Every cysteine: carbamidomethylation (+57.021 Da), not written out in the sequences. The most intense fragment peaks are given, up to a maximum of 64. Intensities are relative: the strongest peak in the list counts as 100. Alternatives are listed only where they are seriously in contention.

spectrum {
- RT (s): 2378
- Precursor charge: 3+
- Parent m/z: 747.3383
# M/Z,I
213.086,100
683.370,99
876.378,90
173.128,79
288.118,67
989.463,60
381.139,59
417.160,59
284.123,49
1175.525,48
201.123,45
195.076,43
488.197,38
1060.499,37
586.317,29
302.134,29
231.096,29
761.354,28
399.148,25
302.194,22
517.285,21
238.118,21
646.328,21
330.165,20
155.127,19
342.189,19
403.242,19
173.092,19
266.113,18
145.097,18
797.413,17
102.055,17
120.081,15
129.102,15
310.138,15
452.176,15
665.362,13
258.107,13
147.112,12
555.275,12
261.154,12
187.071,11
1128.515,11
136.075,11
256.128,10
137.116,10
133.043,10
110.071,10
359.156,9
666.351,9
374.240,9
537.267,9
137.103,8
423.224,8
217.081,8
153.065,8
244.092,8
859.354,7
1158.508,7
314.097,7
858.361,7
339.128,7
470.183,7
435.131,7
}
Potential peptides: {"SLEYCSTASIDSENPPDLNK": "90%"}
Modified residues: only the fixed ones; Taxon: Homo sapiens; Observed mass: 2238.993 Da
Annotated peaks: 147.112 y1, 261.154 y2, 374.240 y3, 586.317 y5, 683.370 y6, 342.189 y6(2+), 797.413 y7, 1128.515 y10, 201.123 b2, 330.165 b3, 129.102 y1-H2O, 665.362 y6-H2O, 173.128 a2, 310.138 int(PPD), 423.224 int(PPDL), 537.267 int(PPDLN), 102.055 imm(E), 133.043 imm(C(cam)), 136.075 imm(Y)

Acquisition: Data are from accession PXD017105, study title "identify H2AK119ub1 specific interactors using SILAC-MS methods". Derived from Homo sapiens. The sample: strain: HEK293T; material: nuclear extract pull-down; extract: mononucleosome pull-down, in-gel digest; bait: H2AK119ub1 mononucleosome and unmodified H2A mononucleosome mixed. Proteolysis was carried out with trypsin. Fragmentation: HCD; instrument: Q Exactive.